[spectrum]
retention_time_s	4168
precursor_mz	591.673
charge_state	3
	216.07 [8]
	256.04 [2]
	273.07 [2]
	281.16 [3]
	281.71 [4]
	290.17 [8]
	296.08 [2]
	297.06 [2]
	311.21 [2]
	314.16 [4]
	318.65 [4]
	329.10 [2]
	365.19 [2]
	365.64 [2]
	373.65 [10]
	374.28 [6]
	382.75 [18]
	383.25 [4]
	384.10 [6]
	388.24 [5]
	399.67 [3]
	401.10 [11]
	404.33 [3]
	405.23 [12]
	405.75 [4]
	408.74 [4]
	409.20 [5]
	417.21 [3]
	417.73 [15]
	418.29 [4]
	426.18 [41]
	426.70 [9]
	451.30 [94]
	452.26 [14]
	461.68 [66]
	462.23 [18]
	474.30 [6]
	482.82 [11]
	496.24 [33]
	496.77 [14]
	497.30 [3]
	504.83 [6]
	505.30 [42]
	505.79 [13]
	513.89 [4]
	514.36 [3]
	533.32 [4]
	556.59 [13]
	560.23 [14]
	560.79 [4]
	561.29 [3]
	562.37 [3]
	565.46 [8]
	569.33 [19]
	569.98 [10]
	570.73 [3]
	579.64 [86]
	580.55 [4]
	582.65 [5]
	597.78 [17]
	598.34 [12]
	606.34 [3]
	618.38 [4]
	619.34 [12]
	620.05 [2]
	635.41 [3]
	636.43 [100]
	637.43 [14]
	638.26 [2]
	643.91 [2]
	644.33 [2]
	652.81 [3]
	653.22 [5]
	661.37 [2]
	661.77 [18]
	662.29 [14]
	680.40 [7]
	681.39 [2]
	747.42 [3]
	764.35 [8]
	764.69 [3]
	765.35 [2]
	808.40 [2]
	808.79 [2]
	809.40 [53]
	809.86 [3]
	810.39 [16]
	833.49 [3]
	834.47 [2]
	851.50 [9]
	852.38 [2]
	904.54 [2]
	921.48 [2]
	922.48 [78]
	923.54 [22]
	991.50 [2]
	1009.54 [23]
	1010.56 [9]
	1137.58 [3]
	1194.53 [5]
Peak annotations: 290.17 y2^2+, 318.65 y3^2+, 382.75 y4^2+, 404.33 b1, 405.23 b4^2+, 417.73 y5-NH3^2+ or y5-H2O^2+, 426.18 y5^2+, 451.30 y1, 452.26 y1 isotope, 461.68 b5^2+, 482.82 y6^2+, 496.24 b6-H2O^2+, 505.30 a2 or b6^2+, 533.32 b2, 560.23 b7-H2O^2+, 562.37 y2-NH3, 569.33 b7^2+, 597.78 b8^2+, 618.38 y3-H2O, 619.34 y3-NH3, 636.43 y3, 637.43 y3 isotope, 661.77 b9^2+, 680.40 b3, 681.39 b3 isotope, 747.42 y4-NH3, 764.35 y4, 809.40 b4, 833.49 y5-H2O, 851.50 y5, 852.38 y5 isotope, 922.48 b5, 923.54 b5 isotope, 1009.54 b6, 1010.56 b6 isotope, 1137.58 b7, 1194.53 b8
Putative peptide: (tmtpro)-VEFEISQGQK(tmtpro)
Certainty: confident, 99%
PTMs: a TMTpro tag on the N-terminus and a TMTpro tag on K10 | Formula: C67[13C]14H131N15[15N]4O24 | Bond coverage: 9 of 9 | Order taken from the database: none

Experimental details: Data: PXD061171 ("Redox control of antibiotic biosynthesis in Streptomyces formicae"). The biological material was derived from Streptomyces formicae. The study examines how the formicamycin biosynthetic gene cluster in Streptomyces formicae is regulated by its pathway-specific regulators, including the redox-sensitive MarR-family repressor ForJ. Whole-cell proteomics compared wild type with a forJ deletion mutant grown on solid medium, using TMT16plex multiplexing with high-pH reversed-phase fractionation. Recorded for this sample: material: whole-cell biomass; medium: SFM agar; time: 5 days growth. Proteins were subjected to digestion with trypsin. Instrument: Orbitrap Eclipse (fragmentation by CID). Fragment tolerance: 0.5 m/z.